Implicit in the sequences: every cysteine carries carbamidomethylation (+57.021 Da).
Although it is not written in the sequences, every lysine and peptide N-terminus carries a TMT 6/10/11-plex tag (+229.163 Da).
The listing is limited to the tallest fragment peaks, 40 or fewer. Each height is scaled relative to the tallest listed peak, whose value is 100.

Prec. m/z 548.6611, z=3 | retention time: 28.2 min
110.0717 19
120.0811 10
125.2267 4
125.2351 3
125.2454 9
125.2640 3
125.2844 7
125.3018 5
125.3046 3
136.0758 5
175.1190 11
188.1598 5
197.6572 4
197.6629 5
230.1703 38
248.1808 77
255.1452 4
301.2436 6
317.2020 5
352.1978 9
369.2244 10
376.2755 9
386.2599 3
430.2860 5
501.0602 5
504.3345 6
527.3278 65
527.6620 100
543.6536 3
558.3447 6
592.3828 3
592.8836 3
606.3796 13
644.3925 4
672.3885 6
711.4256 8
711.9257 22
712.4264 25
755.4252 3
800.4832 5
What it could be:
1. SLQNM(ox)VKPPR, probability 0.90
Chemical formula: C66[13C]8H128N18[15N]2O19S
Calculated mass: 1642.9594 Da
Precursor mass error: +1.2 ppm
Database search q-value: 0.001
Measured neutral mass: 1642.961 Da
Matched peaks: 175.12 y1+ | 230.17 tag ion | 255.15 y2-NH3+ | 317.20 b1+ | 352.20 y3-NH3+ | 369.22 y3+ | 430.29 b2+ | 527.33 precursor-CH4SO+++ | 527.66 precursor-CH4SO+++ M+1 | 558.34 b3+ | 644.39 a4+ | 672.39 b4+ | 755.43 b5-CH4SO+

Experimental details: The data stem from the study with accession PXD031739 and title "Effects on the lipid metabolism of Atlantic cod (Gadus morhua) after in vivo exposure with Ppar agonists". The biological source of the sample is Gadus morhua. Sample conditions: material: liver. Enzyme used for proteolysis: trypsin. Recorded with HCD fragmentation (instrument: Q Exactive).